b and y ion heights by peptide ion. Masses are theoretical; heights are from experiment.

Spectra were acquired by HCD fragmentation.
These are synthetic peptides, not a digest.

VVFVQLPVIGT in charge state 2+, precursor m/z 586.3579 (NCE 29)
[120.066,55.1] [y1] [177.087,91.0] [y2] [199.144,100.0] [b2] [290.171,37.2] [y3] [346.213,76.9] [b3]
[389.239,1.3] [y4] [445.281,24.4] [b4] [486.292,68.0] [y5] [573.340,32.1] [b5] [599.376,14.1] [y6]
[686.424,93.6] [b6] [783.476,16.7] [b7] [882.545,33.3] [b8] [995.629,3.8] [b9] [1052.650,1.3] [b10]

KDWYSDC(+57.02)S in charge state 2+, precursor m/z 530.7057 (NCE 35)
[106.050,97.0] [y1] [244.129,47.0] [b2] [266.081,100.0] [y2] [340.656,5.0] [b5++] [381.107,11.0] [y3]
[398.169,3.0] [b6++] [430.208,41.0] [b3] [468.139,6.0] [y4] [593.272,53.0] [b4] [631.203,4.0] [y5]
[680.304,22.0] [b5] [795.331,85.0] [b6] [955.361,8.0] [b7]

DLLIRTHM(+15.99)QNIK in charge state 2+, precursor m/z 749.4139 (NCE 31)
[147.113,14.3] [y1] [229.118,23.8] [b2] [260.197,14.3] [y2] [342.202,19.0] [b3] [374.240,14.3] [y3]
[498.768,4.8] [b8++] [502.298,9.5] [y4] [562.798,19.0] [b9++] [578.816,4.8] [y9++] [619.819,100.0] [b10++]
[635.358,9.5] [y10++] [649.334,9.5] [y5] [676.361,47.6] [b11++] [691.900,28.6] [y11++] [712.435,4.8] [b6]
[849.494,28.6] [b7] [996.530,9.5] [b8] [1124.588,4.8] [b9] [1238.631,4.8] [b10]

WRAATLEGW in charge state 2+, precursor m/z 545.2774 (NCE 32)
[205.097,76.0] [y1] [243.135,3.0] [b4++] [262.119,84.0] [y2] [343.188,7.0] [b2] [350.200,1.0] [b6++]
[391.161,3.0] [y3] [414.225,2.0] [b3] [485.262,7.0] [b4] [586.310,21.0] [b5] [699.394,40.0] [b6]
[828.436,100.0] [b7] [885.458,63.0] [b8] [903.468,3.0] [y8]

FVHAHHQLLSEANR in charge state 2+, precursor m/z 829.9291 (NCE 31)
[175.119,11.0] [y1] [289.162,2.0] [y2] [360.199,15.0] [y3] [384.203,60.0] [b3] [455.240,37.0] [b4]
[489.242,3.0] [y4] [534.283,12.0] [y9++] [576.274,15.0] [y5] [592.299,22.0] [b5] [602.813,19.0] [y10++]
[638.331,14.0] [y11++] [689.358,16.0] [y6] [706.861,100.0] [y12++] [729.358,14.0] [b6] [756.395,13.0] [y13++]
[802.442,20.0] [y7] [857.417,11.0] [b7] [930.500,39.0] [y8] [970.501,8.0] [b8] [1067.559,73.0] [y9]
[1083.585,7.0] [b9] [1204.618,58.0] [y10] [1275.655,28.0] [y11] [1299.659,4.0] [b11] [1412.714,4.0] [y12]
[1484.739,4.0] [b13]

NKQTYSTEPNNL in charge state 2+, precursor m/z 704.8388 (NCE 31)
[132.102,3.0] [y1] [243.145,21.0] [b2] [246.145,17.0] [y2] [360.188,6.0] [y3] [371.204,14.0] [b3]
[457.241,100.0] [y4] [472.251,13.0] [b4] [476.722,3.0] [b8++] [586.283,5.0] [y5] [635.315,22.0] [b5]
[639.291,3.0] [b11++] [687.331,6.0] [y6] [722.347,9.0] [b6] [774.363,4.0] [y7] [823.394,7.0] [b7]
[952.437,43.0] [b8] [1163.533,10.0] [b10]

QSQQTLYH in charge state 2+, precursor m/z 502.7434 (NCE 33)
[156.077,100.0] [y1] [216.098,4.0] [b2] [319.140,34.0] [y2] [344.156,6.0] [b3] [432.224,9.0] [y3]
[533.272,14.0] [y4] [661.330,6.0] [y5] [849.410,4.0] [b7] [876.421,6.0] [y7]

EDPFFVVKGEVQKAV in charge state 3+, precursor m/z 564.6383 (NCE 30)
[118.086,18.3] [y1] [189.123,19.7] [y2] [245.077,24.0] [b2] [317.218,18.3] [y3] [429.756,29.6] [y8++]
[445.277,11.3] [y4] [479.290,36.6] [y9++] [528.824,53.5] [y10++] [602.358,100.0] [y11++] [675.893,54.9] [y12++]
[724.419,69.0] [y13++] [730.409,38.0] [y7] [787.914,8.5] [b14++] [858.504,18.3] [y8] [957.573,7.0] [y9]
[1056.641,2.8] [y10] [1203.710,4.2] [y11]

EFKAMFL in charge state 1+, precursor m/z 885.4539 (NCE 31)
[405.213,30.0] [b3] [476.250,100.0] [b4] [607.291,49.0] [b5] [609.343,26.0] [y5] [754.359,26.0] [b6]

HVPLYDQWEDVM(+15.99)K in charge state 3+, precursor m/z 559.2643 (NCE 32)
[147.113,19.0] [y1] [224.139,2.0] [b4++] [237.135,100.0] [b2] [294.148,32.0] [y2] [305.671,2.0] [b5++]
[334.187,2.0] [b3] [363.184,2.0] [b6++] [393.217,18.0] [y3] [412.186,2.0] [y6++] [447.271,88.0] [b4]
[508.244,31.0] [y4] [610.335,37.0] [b5] [637.286,58.0] [y5] [725.362,15.0] [b6] [823.365,42.0] [y6]
[853.420,34.0] [b7] [951.424,3.0] [y7] [1039.500,2.0] [b8] [1066.451,3.0] [y8]

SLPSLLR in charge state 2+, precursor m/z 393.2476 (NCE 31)
[175.119,20.0] [y1] [201.123,12.0] [b2] [288.203,6.0] [y2] [293.190,53.0] [y5++] [298.176,8.0] [b3]
[401.287,18.0] [y3] [488.319,73.0] [y4] [585.372,100.0] [y5]